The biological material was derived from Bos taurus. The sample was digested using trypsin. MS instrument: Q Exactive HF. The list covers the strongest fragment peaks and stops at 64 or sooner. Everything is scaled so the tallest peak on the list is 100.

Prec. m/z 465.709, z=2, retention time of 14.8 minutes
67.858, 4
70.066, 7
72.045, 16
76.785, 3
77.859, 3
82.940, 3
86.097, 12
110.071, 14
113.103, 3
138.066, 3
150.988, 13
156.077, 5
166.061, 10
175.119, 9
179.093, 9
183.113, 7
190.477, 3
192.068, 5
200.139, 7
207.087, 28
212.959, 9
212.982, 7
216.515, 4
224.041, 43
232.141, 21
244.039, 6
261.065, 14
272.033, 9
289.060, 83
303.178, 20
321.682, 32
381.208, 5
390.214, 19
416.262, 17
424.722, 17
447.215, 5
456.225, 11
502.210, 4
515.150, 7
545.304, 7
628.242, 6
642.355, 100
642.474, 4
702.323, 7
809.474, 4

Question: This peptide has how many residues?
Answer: The peptide is 8 residues long.

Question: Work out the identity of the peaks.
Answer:
175.119: y1 +R
232.141: y2 +G
303.178: y3 +A
416.262: y4 +L
545.304: y5 +E
642.355: y6 +P
321.682: y6 2+
390.214: y7 2+ +H
289.060: b2 +C[Trioxidation]H
515.150: b4 +PE
628.242: b5 +L
381.208: y7-H2O 2+
261.065: a2
70.066: immonium P
86.097: immonium L/I
110.071: immonium H

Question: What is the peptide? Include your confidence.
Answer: C[Trioxidation]HPELAGR
Est. probability: 90%

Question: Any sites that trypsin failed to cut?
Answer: No missed cleavages.

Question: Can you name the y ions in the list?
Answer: y1, y2, y3, y4, y5, y6 and y7.